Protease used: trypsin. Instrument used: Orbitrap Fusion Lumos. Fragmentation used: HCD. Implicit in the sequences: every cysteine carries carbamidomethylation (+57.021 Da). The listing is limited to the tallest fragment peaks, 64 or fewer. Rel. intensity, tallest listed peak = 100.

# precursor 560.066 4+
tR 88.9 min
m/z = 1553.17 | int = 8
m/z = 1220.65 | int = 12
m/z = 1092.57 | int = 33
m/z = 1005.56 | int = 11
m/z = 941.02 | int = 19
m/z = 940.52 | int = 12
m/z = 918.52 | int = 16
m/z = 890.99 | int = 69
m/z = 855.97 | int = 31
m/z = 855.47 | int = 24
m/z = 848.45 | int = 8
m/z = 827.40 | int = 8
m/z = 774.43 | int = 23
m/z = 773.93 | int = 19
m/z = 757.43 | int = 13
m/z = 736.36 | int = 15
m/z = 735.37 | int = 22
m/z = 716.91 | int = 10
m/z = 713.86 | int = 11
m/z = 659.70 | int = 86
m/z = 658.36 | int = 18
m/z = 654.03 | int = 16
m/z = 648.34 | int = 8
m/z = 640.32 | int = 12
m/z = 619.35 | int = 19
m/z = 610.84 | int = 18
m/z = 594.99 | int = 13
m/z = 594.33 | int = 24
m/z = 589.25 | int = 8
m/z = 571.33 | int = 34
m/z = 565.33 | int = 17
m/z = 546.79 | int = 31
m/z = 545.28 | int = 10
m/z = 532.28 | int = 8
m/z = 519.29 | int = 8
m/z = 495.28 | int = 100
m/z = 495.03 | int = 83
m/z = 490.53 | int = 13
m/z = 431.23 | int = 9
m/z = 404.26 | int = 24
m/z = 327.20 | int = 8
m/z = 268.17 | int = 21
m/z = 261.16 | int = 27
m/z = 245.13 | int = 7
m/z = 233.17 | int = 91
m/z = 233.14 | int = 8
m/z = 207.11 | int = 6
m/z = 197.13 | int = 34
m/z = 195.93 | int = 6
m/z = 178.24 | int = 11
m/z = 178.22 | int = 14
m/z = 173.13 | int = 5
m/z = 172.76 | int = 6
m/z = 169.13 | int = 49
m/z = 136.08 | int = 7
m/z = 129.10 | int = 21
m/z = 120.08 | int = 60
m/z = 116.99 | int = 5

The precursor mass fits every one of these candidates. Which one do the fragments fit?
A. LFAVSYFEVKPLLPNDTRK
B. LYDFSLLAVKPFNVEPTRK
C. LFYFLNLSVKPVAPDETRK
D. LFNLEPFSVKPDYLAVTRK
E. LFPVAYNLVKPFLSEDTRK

It is E, LFPVAYNLVKPFLSEDTRK.

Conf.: 0.99
Peak assignments:
| m/z | ion |
|---|---|
| 404.26 | y3 |
| 519.29 | y4 |
| 648.34 | y5 |
| 735.37 | y6 |
| 848.45 | y7 |
| 1092.57 | y9 |
| 546.79 | y9++ |
| 1220.65 | y10 |
| 610.84 | y10++ |
| 716.91 | y12++ |
| 773.93 | y13++ |
| 855.47 | y14++ |
| 890.99 | y15++ |
| 594.33 | y15+++ |
| 940.52 | y16++ |
| 659.70 | y17+++ |
| 495.03 | y17++++ |
| 261.16 | b2 |
| 918.52 | b8 |
| 129.10 | y1-H2O |
| 233.17 | a2 |
| 169.13 | internal PV-CO |
| 197.13 | internal PV |
| 245.13 | internal FP |
| 268.17 | internal PVA |
| 327.20 | internal NLV |
| 431.23 | internal PVAY |
| 545.28 | internal PVAYN |
| 658.36 | internal PVAYNL |
| 120.08 | imm. F |
| 136.08 | imm. Y |
| 495.28 | y17++++ isotope |
| 774.43 | y13++ isotope |
| 855.97 | y14++ isotope |
| 941.02 | y16++ isotope |